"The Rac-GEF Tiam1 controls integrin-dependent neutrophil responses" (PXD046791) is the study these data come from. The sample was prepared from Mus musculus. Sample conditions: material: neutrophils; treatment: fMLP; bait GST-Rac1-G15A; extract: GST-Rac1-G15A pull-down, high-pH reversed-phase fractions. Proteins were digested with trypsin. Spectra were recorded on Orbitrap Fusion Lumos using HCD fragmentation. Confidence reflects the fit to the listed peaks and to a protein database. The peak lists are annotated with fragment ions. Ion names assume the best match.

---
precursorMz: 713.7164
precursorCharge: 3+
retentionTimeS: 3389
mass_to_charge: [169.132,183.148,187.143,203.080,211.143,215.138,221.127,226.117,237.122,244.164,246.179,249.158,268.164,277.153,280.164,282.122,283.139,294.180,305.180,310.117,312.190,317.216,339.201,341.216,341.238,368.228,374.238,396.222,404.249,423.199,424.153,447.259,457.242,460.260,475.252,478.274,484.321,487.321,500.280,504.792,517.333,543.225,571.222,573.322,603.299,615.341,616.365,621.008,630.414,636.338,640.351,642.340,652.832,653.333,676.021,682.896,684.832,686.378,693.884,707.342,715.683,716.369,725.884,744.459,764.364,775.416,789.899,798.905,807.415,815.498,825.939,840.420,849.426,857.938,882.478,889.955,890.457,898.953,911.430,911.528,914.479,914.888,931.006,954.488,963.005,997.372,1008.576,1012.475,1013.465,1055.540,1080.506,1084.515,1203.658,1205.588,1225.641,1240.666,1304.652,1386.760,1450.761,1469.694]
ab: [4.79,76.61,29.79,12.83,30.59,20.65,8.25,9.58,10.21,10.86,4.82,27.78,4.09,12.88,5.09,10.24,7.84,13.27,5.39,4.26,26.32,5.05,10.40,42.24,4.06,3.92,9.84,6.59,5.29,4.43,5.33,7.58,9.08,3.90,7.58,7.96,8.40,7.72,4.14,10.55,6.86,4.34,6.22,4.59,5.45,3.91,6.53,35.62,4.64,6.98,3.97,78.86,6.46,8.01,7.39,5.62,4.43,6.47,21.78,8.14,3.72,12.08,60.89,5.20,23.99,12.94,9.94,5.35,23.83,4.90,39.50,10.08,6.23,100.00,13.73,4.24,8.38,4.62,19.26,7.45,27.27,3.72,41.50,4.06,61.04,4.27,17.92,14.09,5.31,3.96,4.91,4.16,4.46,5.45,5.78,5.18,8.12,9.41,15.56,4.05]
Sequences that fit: no peptide assigned